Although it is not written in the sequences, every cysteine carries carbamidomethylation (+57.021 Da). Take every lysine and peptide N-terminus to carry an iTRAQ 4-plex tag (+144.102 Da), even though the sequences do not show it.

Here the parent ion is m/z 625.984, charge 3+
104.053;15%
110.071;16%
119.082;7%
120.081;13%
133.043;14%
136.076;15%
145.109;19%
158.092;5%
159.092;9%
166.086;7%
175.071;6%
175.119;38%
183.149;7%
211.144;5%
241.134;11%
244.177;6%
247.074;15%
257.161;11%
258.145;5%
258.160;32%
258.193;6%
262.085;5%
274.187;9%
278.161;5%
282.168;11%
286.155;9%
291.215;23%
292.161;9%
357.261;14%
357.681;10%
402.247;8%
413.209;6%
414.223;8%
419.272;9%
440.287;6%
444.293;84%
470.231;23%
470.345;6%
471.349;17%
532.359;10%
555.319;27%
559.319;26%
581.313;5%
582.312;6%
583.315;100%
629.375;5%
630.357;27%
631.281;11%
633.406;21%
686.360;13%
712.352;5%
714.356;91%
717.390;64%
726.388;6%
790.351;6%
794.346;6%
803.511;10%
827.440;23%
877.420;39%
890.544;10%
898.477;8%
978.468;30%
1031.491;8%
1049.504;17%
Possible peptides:
1. HMGLMLATCSADGIVR: 99%
Mods: only the fixed ones; Theoretical neutral mass: 1874.9287 Da; Share of listed intensity explained: 69%; Protein: Nucleoporin SEH1 (Seh1l, Q8R2U0); Location: 125-140; Stretches of unproven order: G13-I14
Interpreted peaks:
104.053;15% M immonium
110.071;16% H immonium
119.082;7% unassigned
120.081;13% unassigned
133.043;14% C(cam) immonium
136.076;15% unassigned
145.109;19% intact tag
158.092;5% y1-NH3
159.092;9% unassigned
166.086;7% unassigned
175.071;6% unassigned
175.119;38% y1
183.149;7% unassigned
211.144;5% unassigned
241.134;11% unassigned
244.177;6% unassigned
247.074;15% unassigned
257.161;11% y2-NH3
258.145;5% unassigned
258.160;32% unassigned
258.193;6% unassigned
262.085;5% int. TC
274.187;9% y2
278.161;5% unassigned
282.168;11% b1
286.155;9% unassigned
291.215;23% unassigned
292.161;9% b4++
357.261;14% unassigned
357.681;10% b5++
402.247;8% unassigned
413.209;6% b2
414.223;8% b6++
419.272;9% unassigned
440.287;6% unassigned
444.293;84% y4
470.231;23% b3
470.345;6% unassigned
471.349;17% unassigned
532.359;10% unassigned
555.319;27% a4
559.319;26% y5
581.313;5% unassigned
582.312;6% unassigned
583.315;100% b4
629.375;5% unassigned
630.357;27% y6
631.281;11% unassigned
633.406;21% unassigned
686.360;13% a5
712.352;5% unassigned
714.356;91% b5
717.390;64% y7
726.388;6% unassigned
790.351;6% unassigned
794.346;6% unassigned
803.511;10% unassigned
827.440;23% b6
877.420;39% y8
890.544;10% unassigned
898.477;8% b7
978.468;30% y9
1031.491;8% y10-H2O
1049.504;17% y10

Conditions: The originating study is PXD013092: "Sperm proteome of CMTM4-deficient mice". The sample originates from Mus musculus. Sample conditions: material: sperm; itraq mix: Cmtm4 knockout and wild type. The protease used was trypsin. Measured on Q Exactive.